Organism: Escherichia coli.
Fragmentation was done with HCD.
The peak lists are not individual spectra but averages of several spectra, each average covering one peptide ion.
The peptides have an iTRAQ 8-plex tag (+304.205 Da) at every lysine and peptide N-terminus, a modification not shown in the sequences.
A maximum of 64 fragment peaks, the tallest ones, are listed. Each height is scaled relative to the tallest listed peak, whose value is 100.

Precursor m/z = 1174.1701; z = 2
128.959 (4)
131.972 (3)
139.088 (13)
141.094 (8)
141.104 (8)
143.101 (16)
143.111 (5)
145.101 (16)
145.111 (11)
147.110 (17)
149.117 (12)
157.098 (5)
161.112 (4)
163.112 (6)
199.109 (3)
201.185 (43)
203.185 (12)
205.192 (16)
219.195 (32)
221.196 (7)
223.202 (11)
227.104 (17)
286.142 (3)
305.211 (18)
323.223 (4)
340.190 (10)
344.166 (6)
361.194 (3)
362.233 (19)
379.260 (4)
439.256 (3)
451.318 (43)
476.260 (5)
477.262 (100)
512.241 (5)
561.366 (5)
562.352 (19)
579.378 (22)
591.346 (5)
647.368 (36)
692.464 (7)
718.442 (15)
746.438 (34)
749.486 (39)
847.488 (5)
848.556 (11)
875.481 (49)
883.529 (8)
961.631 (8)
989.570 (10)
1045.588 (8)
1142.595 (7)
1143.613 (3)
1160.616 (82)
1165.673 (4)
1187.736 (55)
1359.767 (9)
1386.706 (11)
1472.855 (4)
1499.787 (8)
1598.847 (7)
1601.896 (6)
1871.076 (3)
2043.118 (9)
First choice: GDLGVEIGDPELVGIQK [99%]
Molecular formula: C90[13C]14H175N25[15N]2O33
Calculated monoisotopic mass: 2346.3256 Da
Intensity explained: 69%
Bond coverage: 14 of 16
Source protein: Pyruvate kinase II (pykA, P21599)
Residues: 251-267
Organism: Escherichia coli
Peak assignments:
b2	477.26
b9	1160.62
y8	1187.74
b6	875.48
y1	451.32
y4	749.49
b4	647.37
b5	746.44
y2	579.38
b1	362.23
a3	562.35
intact tag	305.21
internal PE	227.10
a5	718.44
y5	848.56
b11	1386.71
internal PEL	340.19
y10	1359.77
y6	961.63
b8	1045.59
b12	1499.79
y3	692.46
b13	1598.85
b9-H2O	1142.60
y12	1601.90
internal GV	157.10
y2-H2O	561.37
a6	847.49
parent-NH3²⁺	1165.67
y11	1472.86
y15	1871.08
internal PE-CO	199.11
internal PELV	439.26
internal DLG	286.14
b9-H2O 13C	1143.61